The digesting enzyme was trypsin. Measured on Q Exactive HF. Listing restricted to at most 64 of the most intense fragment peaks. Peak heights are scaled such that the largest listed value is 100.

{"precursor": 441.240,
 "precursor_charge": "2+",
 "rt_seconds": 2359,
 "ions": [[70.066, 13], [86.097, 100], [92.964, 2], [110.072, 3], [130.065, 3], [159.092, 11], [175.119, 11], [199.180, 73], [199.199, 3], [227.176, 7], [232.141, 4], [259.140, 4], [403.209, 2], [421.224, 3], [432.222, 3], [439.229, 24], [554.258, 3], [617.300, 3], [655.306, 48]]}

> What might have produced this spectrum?
1. LITDYTR, confident

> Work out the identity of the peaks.
86.10 = L/I immonium, 199.18 = a2, 655.31 = y5, 439.23 = y3, 175.12 = y1, 227.18 = b2, 259.14 = y2-NH3, 554.26 = y4, 421.22 = y3-H2O

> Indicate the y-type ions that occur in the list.
y1, y3, y4 and y5.

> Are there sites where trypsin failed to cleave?
Zero.

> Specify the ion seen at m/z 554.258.
The peak at m/z 554.258 is y4: the last 4 residues (DYTR), charge 1+.